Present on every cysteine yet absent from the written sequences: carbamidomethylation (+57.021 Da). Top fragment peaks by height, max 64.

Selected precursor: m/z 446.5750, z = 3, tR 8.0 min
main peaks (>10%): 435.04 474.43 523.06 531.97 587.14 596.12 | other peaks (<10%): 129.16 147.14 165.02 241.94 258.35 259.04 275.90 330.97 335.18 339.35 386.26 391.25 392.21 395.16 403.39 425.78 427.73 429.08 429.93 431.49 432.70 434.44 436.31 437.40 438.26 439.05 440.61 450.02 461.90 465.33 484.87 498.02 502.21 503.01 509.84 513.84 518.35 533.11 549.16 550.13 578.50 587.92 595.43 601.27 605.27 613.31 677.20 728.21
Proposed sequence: FQDAAKKVDSTK
Assignment confidence: 0.99
Other candidates: none found
Formula: C58H96N16O20
Precursor error: +3.4 ppm
Intensity explained: 57%
Bond coverage: 5 of 11
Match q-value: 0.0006
Protein match: Large ribosomal subunit protein uL1 (rplA, A0A2T5IJB3)
Residues: 8-19
Protein's organism: Trichococcus patagoniensis
Precursor neutral mass: 1336.703 Da
Order not fixed by the main ion series: F1-Q2, A4-K6, V8-D9, S10-K12
Annotation:
- y10++, 531.97
- b11++ or y11++, 596.12
- y9++, 474.43
- y10-H2O++ or y10-NH3++, 523.06
- b2, 275.90
- y8-H2O++, 429.93
- y5, 549.16
- y3, 335.18
- b2-NH3, 259.04
- b3, 391.25
- b9++, 502.21
- y6++, 339.35
- y6, 677.20
- b3 13C, 392.21
- y5 13C, 550.13

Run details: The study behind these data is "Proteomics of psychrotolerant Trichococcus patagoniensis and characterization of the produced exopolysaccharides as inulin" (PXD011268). In terms of species, the sample is from Trichococcus patagoniensis. Sample conditions: strain: DSM 18806T; material: cells; treatment: growth at 30 °C; extract: French press lysate, in-gel tryptic digest; fraction: gel slice c. Protein cleavage by trypsin. Fragmentation: CID; instrument: LTQ Orbitrap. Expect fragment mass errors of up to 0.5 m/z.